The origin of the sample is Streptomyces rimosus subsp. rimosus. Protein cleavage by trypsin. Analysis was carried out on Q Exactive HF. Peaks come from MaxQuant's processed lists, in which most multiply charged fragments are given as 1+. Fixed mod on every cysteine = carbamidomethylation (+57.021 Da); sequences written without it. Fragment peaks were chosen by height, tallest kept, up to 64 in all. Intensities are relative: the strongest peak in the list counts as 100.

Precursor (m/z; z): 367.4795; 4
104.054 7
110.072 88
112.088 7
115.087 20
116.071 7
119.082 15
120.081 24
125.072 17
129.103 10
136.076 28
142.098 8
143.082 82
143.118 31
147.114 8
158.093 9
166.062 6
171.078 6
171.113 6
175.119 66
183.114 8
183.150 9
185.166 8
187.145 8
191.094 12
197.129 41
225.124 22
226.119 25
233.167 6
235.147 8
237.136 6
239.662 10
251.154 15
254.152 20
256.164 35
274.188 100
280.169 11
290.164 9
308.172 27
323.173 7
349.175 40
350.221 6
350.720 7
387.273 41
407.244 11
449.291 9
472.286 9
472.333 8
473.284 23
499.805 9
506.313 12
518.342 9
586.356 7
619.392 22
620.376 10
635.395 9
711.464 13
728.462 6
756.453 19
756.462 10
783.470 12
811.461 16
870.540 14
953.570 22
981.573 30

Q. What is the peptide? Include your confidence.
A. GIHVVIHPQVIVR (confidence 0.99)

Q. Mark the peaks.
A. 110.072 -> Imm-H, 112.088 -> Imm-R-NH3, 143.118 -> a2, 158.093 -> y1-NH3, 171.113 -> b2, 175.119 -> y1, 226.119 -> PQ internal, 237.136 -> HV internal, 274.188 -> y2, 290.164 -> b3-H2O, 308.172 -> b3, 350.221 -> IHV internal, 387.273 -> y3, 407.244 -> b4, 449.291 -> IHVV internal, 506.313 -> b5, 619.392 -> b6, 711.464 -> y6, 728.462 -> a7, 756.453 -> b7, 953.570 -> a9, 981.573 -> b9

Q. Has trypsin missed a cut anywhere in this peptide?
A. No, none.